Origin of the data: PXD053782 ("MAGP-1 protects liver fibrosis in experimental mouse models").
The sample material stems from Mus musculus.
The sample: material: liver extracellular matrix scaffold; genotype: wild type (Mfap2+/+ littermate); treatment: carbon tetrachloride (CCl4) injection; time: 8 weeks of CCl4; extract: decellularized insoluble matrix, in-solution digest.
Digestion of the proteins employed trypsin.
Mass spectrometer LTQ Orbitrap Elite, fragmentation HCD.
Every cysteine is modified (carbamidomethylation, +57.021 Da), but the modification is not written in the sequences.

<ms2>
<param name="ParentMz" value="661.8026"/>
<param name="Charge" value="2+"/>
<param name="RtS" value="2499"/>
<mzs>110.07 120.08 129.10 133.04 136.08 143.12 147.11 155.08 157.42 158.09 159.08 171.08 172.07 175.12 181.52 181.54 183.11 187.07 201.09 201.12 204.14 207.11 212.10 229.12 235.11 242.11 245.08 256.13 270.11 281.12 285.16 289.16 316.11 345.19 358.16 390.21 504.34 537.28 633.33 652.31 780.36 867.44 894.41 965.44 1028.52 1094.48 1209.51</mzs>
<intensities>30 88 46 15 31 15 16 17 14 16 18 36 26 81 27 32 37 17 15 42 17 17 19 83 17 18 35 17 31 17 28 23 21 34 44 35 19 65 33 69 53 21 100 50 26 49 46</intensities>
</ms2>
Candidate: IDEANQDFTNR
Match confidence: confident
Theoretical neutral mass: 1321.5899 Da
Mass error: +0.6 ppm
Intensity explained: 57%
Bonds covered: 10 of 10
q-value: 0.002
From protein: Fibrinogen alpha chain (Fga, E9PV24)
Residues: 75-85
Measured neutral mass: 1321.591 Da
Order not shown by the fragments: none
Matched peaks: 894.41 [y7]; 120.08 [immonium F]; 229.12 [b2]; 175.12 [y1]; 652.31 [y5]; 537.28 [y4]; 780.36 [y6]; 965.44 [y8]; 1094.48 [y9]; 1209.51 [y10]; 358.16 [b3]; 201.12 [a2]; 390.21 [y3]; 245.08 [int DE]; 289.16 [y2]; 316.11 [int DEA]; 158.09 [y1-NH3]; 201.09 [int EA]